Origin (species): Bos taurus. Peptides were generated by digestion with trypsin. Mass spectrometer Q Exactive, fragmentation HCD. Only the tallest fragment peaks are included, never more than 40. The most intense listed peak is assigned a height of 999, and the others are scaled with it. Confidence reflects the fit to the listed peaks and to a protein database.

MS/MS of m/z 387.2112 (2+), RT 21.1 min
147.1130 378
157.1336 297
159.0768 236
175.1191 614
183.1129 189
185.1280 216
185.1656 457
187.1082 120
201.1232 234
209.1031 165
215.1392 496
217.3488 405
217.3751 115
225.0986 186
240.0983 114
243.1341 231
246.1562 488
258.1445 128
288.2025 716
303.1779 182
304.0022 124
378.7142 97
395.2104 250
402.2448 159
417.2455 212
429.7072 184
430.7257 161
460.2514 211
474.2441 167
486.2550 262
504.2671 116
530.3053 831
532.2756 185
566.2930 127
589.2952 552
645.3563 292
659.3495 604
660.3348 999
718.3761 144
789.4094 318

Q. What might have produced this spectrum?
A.
1. IAEVDAR, probability 95%

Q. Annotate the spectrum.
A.
157.1336	a2
175.1191	y1
185.1280	b2
246.1562	y2
460.2514	y4
589.2952	y5
660.3348	y6

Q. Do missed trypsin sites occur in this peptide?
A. No site was missed.

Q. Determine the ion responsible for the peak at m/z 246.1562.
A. Peak m/z 246.1562 -> y2: the last 2 residues (AR), charge 1+.